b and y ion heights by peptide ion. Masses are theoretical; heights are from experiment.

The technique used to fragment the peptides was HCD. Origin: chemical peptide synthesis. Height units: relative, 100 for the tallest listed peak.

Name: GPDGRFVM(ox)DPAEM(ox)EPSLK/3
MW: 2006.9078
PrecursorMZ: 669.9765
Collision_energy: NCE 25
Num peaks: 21
147.113 20 y1
155.081 20 b2
438.705 25 b8++
444.282 20 y4
496.219 70 b9++
509.250 90 y9++
544.745 5 b10++
566.763 20 y10++
573.324 5 y5
580.264 20 b11++
644.785 10 b12++
720.360 35 y6
729.368 5 b7
782.824 20 b14++
849.402 35 y7
876.403 10 b8
920.439 30 y8
927.424 100 y16++
991.430 50 b9
1017.492 60 y9
1132.519 10 y10

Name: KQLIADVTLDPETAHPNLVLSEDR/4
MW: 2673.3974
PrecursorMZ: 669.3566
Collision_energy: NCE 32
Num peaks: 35
175.119 14 y1
257.161 2 b2
290.146 9 y2
310.156 5 y5++
335.200 2 b6++
370.245 5 b3
384.734 2 b7++
419.188 1 y3
435.258 10 b8++
483.329 10 b4
506.221 9 y4
521.780 7 y9++
526.602 26 y14+++
554.366 7 b5
564.944 2 y15+++
590.309 8 y10++
619.305 15 y5
625.828 2 y11++
669.393 48 b6
676.352 13 y12++
718.373 7 y6
740.873 8 y13++
768.461 22 b7
789.400 100 y14++
831.457 2 y7
846.913 31 y15++
869.509 16 b8
903.455 10 y16++
945.500 3 y8
953.979 5 y17++
982.593 1 b9
1042.553 32 y9
1097.620 4 b10
1179.612 5 y10
1250.649 1 y11

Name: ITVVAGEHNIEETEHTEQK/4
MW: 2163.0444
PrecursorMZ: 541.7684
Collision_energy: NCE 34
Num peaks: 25
147.113 39 y1
215.139 58 b2
275.171 19 y2
321.664 13 y5++
404.214 7 y3
436.709 4 y7++
498.899 7 y12+++
505.262 34 y4
560.920 15 y14+++
584.599 49 y15+++
617.622 36 y16+++
622.294 20 y10++
642.321 35 y5
679.315 5 y11++
747.845 43 y12++
771.363 16 y6
812.366 14 y13++
840.877 41 y14++
872.411 22 y7
876.395 100 y15++
925.929 74 y16++
1001.453 20 y8
1130.496 32 y9
1243.580 7 y10
1357.623 19 y11

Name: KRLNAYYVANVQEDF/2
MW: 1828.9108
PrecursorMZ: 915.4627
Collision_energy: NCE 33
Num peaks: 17
166.086 85 y1
281.113 45 y2
455.251 29 b7++
504.785 37 b8++
540.303 21 b9++
597.325 73 b10++
637.283 21 y5
646.859 34 b11++
710.888 35 b12++
746.431 65 b6
775.410 25 b13++
851.415 31 y14++
909.494 67 b7
1008.562 100 b8
1079.600 82 b9
1193.643 95 b10
1292.711 38 b11

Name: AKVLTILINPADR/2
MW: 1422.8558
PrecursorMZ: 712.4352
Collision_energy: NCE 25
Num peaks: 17
175.119 9 y1
200.139 36 b2
299.208 27 b3
412.292 27 b4
458.236 18 y4
513.340 18 b5
572.279 55 y5
626.424 36 b6
685.363 82 y6
739.508 36 b7
798.447 100 y7
852.592 27 b8
911.531 55 y8
966.635 9 b9
1012.579 82 y9
1125.663 64 y10
1224.731 36 y11

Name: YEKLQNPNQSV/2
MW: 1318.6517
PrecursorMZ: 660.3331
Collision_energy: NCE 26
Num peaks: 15
118.086 8 y1
205.118 48 y2
293.113 24 b2
333.177 22 y3
421.208 12 b3
534.292 28 b4
544.273 100 y5
558.278 30 b9++
601.794 18 b10++
658.315 48 y6
662.351 64 b5
776.394 80 b6
987.489 26 b8
1027.553 32 y9
1115.548 22 b9

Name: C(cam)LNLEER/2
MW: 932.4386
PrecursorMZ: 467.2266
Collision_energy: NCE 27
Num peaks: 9
175.119 7 y1
274.122 20 b2
304.162 14 y2
388.165 12 b3
433.204 17 y3
501.249 2 b4
546.288 21 y4
660.331 100 y5
773.415 11 y6

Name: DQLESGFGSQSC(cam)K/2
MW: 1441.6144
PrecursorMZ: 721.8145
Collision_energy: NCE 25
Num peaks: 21
147.113 5 y1
244.093 100 b2
307.143 8 y2
357.177 36 b3
394.175 16 y3
486.219 23 b4
522.234 6 y4
573.251 7 b5
600.272 14 y11++
609.266 10 y5
630.273 4 b6
664.301 1 y12++
666.288 40 y6
777.341 7 b7
813.356 18 y7
834.363 3 b8
870.377 43 y8
921.395 1 b9
957.409 97 y9
1086.452 70 y10
1199.536 47 y11